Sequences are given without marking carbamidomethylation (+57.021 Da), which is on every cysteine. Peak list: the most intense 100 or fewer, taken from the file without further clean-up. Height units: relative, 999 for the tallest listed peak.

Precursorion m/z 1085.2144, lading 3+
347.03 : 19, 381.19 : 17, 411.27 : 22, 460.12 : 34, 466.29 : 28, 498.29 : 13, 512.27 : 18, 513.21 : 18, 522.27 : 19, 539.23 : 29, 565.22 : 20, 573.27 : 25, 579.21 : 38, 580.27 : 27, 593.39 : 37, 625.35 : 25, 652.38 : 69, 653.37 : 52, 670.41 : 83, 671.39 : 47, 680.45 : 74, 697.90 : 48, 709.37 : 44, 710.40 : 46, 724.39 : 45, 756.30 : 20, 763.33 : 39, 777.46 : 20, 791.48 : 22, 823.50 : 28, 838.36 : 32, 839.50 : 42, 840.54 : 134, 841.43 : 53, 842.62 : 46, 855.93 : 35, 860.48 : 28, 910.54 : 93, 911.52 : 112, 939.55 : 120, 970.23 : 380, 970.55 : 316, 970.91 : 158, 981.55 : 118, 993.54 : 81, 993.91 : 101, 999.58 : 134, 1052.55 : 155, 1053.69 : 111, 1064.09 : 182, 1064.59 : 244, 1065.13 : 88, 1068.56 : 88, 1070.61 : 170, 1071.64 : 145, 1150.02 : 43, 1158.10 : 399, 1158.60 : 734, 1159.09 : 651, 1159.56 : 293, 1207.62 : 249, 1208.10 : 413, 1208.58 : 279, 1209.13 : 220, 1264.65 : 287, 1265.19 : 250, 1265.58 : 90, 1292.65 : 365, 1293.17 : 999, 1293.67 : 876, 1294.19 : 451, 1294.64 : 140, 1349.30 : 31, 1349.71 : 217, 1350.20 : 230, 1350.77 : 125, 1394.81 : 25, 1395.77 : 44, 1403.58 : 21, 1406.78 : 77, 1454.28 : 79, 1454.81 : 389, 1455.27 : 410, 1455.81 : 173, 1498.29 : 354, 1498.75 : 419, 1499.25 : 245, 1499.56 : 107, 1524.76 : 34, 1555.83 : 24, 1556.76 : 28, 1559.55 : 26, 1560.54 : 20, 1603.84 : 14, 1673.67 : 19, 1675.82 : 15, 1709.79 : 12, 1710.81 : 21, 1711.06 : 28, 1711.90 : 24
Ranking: {"MQSPLLGLVMGSQSDWETLQAAAEHLEALK": "99%"}
Elemental formula: C142H229N37O46S2
Monoisotopic mass: 3252.6159 Da
Precursor mass error: +1.7 ppm
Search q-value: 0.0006
Protein: N5-carboxyaminoimidazole ribonucleotide mutase (purE, A0A1E7YIJ5)
Residues: 1-30
Residues whose order the peaks leave open: M1-S3, P4-L5, G7-L8, S12-D15, W16-E17, L19-Q20, E24-H25, E27-K30
Peak assignments:
m/z 1293.67: y12+
m/z 1158.10: y21++
m/z 970.23: y27+++
m/z 1292.65: y24++
m/z 1208.58: b23++
m/z 1207.62: y22++
m/z 1064.09: y19++
m/z 1070.61: b10+
m/z 1052.55: y10+
m/z 1071.64: b10+ 13C
m/z 840.54: b8+
m/z 939.55: b9+
m/z 981.55: y9+
m/z 911.52: a9+
m/z 1053.69: y10+ 13C
m/z 910.54: y8+
m/z 670.41: b6+
m/z 1454.28: y27++
m/z 652.38: b6-H2O+
m/z 841.43: b8+ 13C
m/z 697.90: y13++
m/z 671.39: b6+ 13C
m/z 709.37: b7-H2O+
m/z 839.50: y7+
m/z 460.12: y4+
m/z 1349.30: y25++
m/z 539.23: b5-H2O+
m/z 823.50: b8-NH3+
m/z 573.27: y5+
m/z 1394.81: y13+
m/z 1709.79: y15+

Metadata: The sample was obtained from Acidithiobacillus caldus. Experimental condition: material: planktonic cells. The protease used was trypsin. Source instrument: LTQ Orbitrap Elite. Fragment masses are of low resolution, good to about 0.5 m/z.